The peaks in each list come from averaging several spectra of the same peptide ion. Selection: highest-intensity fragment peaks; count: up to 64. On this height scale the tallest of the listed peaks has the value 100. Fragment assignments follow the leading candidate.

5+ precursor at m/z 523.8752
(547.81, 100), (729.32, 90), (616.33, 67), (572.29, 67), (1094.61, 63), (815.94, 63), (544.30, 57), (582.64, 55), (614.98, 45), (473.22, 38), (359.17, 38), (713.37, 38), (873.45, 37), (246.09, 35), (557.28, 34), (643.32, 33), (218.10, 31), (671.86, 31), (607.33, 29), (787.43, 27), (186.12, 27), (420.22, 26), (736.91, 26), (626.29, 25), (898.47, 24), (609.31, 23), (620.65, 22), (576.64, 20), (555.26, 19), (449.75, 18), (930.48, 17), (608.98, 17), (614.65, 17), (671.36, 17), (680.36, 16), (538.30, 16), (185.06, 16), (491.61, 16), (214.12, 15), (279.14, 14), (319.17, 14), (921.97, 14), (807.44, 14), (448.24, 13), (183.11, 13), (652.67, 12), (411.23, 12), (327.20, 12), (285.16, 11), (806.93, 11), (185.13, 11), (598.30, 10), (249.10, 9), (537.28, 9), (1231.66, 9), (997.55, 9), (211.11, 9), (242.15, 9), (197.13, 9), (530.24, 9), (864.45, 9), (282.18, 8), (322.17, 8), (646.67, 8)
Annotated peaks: a2 (218.10); b2 (246.09); y5^2 (279.14); internal-NVA (285.16); y3 (319.17); internal-INV (327.20); b3 (359.17); y4 (420.22); b4 (473.22); a5 (544.30); b5-NH3 (555.26); y5 (557.28); b5 (572.29); y16^3 (582.64); y17^3 (620.65); b6-NH3 (626.29); b6 (643.32); y12-H2O^2 (671.86); y7 (713.37); y15-H2O^2 (807.44); y16-H2O^2 (864.45); y16^2 (873.45); y17-NH3^2 (921.97); y17^2 (930.48)
Sequences that fit:
1) NMINVALNNGTLQHPVK[+58.0055]GVHTGSR (fairly confident, 90%)
Calculated monoisotopic mass: 2614.3398 Da | Backbone bonds with an ion: 11 of 23 | Protein match: Small ribosomal subunit protein uS5 (rpsE, P0A7W1)

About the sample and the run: Origin (species): Escherichia coli. MS/MS fragmentation: HCD.